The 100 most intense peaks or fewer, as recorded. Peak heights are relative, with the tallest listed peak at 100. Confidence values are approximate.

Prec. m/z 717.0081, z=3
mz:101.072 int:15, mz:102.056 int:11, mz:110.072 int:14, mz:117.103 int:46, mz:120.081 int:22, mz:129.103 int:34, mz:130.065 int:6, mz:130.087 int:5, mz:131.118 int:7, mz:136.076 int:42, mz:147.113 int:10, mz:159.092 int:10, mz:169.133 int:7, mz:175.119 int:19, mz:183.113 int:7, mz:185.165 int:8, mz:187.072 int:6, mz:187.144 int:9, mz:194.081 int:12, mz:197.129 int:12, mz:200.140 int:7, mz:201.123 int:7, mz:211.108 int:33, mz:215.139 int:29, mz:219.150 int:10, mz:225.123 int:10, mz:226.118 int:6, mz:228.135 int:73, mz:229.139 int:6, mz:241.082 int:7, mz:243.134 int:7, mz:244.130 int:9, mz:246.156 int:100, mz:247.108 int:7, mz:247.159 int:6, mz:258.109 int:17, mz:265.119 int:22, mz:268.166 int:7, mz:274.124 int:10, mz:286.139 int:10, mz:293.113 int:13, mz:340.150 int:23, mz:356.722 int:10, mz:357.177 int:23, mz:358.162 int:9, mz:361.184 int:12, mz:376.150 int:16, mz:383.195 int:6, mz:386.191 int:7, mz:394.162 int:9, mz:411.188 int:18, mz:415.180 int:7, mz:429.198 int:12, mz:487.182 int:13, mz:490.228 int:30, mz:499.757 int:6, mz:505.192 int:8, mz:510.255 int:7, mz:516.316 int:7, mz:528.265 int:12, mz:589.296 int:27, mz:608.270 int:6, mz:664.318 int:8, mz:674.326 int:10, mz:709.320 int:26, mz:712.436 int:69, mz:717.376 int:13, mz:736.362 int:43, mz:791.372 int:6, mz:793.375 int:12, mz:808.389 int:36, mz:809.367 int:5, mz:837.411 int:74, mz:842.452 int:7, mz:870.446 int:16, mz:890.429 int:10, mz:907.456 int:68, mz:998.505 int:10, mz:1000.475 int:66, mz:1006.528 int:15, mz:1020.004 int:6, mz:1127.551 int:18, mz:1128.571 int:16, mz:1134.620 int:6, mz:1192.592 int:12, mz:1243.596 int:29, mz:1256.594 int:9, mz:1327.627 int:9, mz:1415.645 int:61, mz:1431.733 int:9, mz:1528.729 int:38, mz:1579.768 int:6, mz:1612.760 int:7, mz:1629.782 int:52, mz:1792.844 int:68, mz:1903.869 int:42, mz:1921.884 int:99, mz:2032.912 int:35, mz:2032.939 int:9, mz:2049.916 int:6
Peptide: VQEYTLGDDKYTFVEDAR
Estimated confidence: near certain
Mods: none
Calculated mass: 2148.0011 Da
Precursor error: +0.6 ppm
Bond coverage: 15 of 17
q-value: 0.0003
Species: Trypanosoma brucei
Neutral mass: 2148.002 Da
Assignments:
immonium Q 101.072
immonium E 102.056
immonium F 120.081
immonium Y 136.076
y1 175.119
int. DA 187.072
int. TL-CO 187.144
int. TL-H2O 197.129
a2 200.140
b2-NH3 211.108
int. TL 215.139
b2 228.135
b2 isotope 229.139
int. DK 244.130
y2 246.156
int. YT-H2O 247.108
y2 isotope 247.159
int. QE 258.109
int. YT 265.119
int. LGD 286.139
int. EY 293.113
b3-NH3 340.150
b3 357.177
y3 361.184
int. EYT-H2O 376.150
int. EYT 394.162
int. VEDA 415.180
y4 490.228
y5 589.296
y6 736.362
y7 837.411
y8 1000.475
y9 1128.571
y10 1243.596
y12 1415.645
y13 1528.729
y14-NH3 1612.760
y14 1629.782
y15 1792.844
b16 1903.869
y16 1921.884
y17-NH3 2032.912

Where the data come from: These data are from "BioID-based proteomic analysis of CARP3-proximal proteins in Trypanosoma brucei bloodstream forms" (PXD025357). Source organism: Trypanosoma brucei. The proteins underwent trypsin digestion. Note that the instrument was Q Exactive. Fragment peaks have been charge-reduced to 1+ wherever their charge could be determined.